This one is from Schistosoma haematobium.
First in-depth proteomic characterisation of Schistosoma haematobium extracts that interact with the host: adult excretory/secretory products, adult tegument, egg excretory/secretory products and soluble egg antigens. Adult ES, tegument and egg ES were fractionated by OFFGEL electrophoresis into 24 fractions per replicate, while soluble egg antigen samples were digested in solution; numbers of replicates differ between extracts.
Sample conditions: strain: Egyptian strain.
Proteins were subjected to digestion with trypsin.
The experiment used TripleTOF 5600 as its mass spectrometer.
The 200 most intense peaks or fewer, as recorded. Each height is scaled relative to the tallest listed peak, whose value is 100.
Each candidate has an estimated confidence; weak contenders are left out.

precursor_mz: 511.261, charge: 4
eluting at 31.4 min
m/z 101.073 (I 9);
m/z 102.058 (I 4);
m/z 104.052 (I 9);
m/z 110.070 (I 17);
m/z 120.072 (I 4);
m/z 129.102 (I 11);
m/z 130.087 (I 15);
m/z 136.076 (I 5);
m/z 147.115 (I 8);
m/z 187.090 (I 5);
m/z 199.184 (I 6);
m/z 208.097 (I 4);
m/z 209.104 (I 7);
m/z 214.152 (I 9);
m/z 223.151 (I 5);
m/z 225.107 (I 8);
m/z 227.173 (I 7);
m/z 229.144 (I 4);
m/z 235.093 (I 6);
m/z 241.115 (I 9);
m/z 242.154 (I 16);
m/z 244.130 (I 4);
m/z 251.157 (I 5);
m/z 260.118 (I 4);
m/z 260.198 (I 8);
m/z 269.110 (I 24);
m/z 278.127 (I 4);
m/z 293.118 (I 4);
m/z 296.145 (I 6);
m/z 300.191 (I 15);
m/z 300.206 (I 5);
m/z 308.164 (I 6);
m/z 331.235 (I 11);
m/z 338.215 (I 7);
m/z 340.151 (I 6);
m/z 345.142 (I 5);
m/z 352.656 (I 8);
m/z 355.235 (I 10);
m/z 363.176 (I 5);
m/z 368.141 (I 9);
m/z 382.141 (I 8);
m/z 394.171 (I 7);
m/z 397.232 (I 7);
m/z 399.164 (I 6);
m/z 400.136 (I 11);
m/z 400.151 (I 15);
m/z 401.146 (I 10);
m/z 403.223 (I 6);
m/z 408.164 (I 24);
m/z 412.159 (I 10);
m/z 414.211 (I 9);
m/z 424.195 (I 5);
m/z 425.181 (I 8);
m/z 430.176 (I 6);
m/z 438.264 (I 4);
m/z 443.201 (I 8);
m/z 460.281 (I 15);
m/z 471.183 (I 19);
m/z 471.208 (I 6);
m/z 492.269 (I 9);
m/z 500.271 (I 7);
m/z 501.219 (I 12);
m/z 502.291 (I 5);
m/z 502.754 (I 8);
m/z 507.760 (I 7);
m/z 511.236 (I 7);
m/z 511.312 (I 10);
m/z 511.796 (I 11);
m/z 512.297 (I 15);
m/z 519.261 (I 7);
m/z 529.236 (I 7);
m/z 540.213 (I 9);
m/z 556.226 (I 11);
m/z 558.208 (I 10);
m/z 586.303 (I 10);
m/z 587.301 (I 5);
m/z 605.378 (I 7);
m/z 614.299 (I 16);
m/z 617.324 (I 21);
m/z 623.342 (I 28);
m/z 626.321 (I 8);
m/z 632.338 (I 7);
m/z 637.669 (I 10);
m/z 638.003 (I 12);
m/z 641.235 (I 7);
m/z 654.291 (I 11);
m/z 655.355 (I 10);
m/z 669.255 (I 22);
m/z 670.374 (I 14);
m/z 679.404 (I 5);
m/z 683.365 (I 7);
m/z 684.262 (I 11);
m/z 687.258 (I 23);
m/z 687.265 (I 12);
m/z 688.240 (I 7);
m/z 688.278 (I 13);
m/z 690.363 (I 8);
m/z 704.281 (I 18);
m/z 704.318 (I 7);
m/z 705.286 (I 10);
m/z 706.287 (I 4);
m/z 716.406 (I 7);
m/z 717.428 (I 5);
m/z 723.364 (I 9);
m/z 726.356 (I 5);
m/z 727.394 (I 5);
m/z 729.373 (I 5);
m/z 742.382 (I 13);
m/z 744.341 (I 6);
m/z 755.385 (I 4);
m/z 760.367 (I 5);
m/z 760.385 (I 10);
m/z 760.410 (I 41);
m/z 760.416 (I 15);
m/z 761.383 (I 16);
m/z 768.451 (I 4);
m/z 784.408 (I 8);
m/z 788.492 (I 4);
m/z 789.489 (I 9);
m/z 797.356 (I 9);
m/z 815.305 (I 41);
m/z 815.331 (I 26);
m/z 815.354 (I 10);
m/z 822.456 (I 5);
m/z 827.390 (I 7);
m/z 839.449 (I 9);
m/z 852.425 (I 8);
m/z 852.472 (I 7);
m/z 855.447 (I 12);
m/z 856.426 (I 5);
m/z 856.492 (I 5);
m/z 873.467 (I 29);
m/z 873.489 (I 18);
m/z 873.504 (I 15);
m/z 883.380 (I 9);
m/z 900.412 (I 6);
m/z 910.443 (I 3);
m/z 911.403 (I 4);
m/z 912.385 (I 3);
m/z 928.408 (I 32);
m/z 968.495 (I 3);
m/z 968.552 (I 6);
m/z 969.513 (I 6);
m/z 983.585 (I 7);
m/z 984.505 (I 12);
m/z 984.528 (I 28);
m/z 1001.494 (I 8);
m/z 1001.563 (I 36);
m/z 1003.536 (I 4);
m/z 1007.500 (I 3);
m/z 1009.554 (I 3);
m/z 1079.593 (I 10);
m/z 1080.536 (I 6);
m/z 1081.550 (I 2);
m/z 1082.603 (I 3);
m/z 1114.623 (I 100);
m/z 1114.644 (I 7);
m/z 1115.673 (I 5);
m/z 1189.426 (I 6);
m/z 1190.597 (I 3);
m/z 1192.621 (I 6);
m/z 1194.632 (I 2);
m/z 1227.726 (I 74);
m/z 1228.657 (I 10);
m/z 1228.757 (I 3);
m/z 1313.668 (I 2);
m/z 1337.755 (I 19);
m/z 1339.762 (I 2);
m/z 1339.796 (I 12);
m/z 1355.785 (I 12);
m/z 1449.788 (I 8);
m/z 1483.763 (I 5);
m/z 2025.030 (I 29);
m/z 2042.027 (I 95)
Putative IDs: {"MMHASEQLLQIHYEALK": "confident, 99%"}
Matched intensity: 45%
Cleavages seen: 15 of 16
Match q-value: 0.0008
Peak assignments: y1 = 147.115, y2 = 260.198, y3 = 331.235, y4 = 460.281, y5 = 623.342, y6 = 760.410, y7 = 873.489, y8 = 1001.563, y9 = 1114.623, y10 = 1227.726, y11 = 1355.785, y16+++ = 637.669, b3 = 400.151, b4 = 471.183, b5 = 558.208, b6 = 687.258, b7 = 815.305, b7++ = 408.164, b8 = 928.408, y1-H2O = 129.102, y1-NH3 = 130.087, y6-H2O = 742.382, y8-NH3 = 984.505, y8-H2O++ = 492.269, y11-H2O = 1337.755, b3-H2O = 382.141, b5-H2O = 540.213, b6-H2O = 669.255, b7-H2O++ = 399.164, a2 = 235.093, a8 = 900.412, precursor = 2042.027, HA internal = 209.104, MH-CO internal = 241.115, MH internal = 269.110, SEQ internal = 345.142, QLL internal = 355.235, HASE internal = 425.181, HYE internal = 430.176, imm M = 104.052, imm H = 110.070, imm Y = 136.076, y16+++ isotope = 638.003